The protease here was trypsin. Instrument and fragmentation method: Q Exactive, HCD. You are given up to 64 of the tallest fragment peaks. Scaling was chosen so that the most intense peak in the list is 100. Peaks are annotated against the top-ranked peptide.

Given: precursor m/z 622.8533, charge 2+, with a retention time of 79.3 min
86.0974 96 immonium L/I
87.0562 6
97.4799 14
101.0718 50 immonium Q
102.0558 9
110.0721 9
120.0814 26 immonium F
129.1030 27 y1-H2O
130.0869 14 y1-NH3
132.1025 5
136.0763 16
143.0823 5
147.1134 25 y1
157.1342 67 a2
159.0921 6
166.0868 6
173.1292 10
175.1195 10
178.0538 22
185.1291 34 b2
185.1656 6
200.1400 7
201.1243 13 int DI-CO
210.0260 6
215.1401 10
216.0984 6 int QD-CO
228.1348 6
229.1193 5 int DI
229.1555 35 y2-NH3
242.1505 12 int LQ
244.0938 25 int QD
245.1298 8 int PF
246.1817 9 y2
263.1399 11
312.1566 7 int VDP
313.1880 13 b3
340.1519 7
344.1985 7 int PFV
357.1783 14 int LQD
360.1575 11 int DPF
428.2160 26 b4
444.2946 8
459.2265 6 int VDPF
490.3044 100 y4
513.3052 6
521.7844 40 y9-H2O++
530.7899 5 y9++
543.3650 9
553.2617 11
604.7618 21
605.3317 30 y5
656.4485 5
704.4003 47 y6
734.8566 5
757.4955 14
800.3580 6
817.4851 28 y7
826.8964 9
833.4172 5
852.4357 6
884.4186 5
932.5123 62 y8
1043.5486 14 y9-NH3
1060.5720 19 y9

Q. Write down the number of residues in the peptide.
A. 11 residues in total.

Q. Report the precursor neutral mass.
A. Result 1243.692 Da; calc: (m/z − 1.00728) × 2.

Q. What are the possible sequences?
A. ALQDIVDPFVK
ID confidence: secure

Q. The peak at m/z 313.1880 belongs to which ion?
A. At m/z 313.1880: b3, corresponding to the first 3 residues (ALQ), charge 1+.

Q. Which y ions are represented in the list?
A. y1, y2, y4, y5, y6, y7, y8 and y9.